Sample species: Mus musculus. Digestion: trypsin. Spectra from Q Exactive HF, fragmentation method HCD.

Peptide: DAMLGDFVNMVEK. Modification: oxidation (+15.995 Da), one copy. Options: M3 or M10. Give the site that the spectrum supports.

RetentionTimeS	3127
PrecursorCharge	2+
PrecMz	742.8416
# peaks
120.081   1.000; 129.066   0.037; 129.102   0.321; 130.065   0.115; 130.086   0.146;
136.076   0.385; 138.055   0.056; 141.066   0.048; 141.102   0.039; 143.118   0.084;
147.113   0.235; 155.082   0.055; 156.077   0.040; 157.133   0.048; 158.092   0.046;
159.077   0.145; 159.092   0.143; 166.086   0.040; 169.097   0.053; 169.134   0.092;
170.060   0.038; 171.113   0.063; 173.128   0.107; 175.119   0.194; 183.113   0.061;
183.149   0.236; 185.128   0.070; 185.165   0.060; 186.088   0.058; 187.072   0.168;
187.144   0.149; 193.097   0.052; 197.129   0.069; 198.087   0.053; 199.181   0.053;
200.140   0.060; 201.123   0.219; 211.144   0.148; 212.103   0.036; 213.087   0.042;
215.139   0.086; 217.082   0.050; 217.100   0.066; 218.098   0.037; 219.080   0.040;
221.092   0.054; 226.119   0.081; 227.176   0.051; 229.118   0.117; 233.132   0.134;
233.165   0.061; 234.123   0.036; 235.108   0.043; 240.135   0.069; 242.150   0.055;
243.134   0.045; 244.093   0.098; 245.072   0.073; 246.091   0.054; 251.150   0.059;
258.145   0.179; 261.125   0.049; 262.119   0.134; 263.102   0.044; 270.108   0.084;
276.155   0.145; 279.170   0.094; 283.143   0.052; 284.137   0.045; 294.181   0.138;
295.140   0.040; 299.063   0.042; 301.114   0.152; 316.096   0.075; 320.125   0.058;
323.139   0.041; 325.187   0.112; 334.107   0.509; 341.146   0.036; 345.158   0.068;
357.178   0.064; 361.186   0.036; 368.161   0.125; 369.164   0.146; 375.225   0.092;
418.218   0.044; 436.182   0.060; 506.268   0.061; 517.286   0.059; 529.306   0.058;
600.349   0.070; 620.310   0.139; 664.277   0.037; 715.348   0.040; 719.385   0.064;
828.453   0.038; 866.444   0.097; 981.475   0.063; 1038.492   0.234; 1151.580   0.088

A fit to b3 at 334.107, y5 at 620.310 and y9 at 1038.492 is obtained with M3 and not with M10. The site turns out to be M3: DAM(+15.99)LGDFVNMVEK.

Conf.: firm
Peak identities:
120.081 → imm F
334.107 → b3
129.102 → y1-H2O
147.113 → y1
1038.492 → y9
258.145 → y2-H2O
187.072 → b2
130.086 → y1-NH3
276.155 → y2
159.077 → a2
620.310 → y5
866.444 → y7
375.225 → y3
1151.580 → y10
270.108 → b3-CH4SO
316.096 → b3-H2O
345.158 → VNM internal
719.385 → y6
981.475 → y8
506.268 → y4
320.125 → GDF internal
361.186 → FVN internal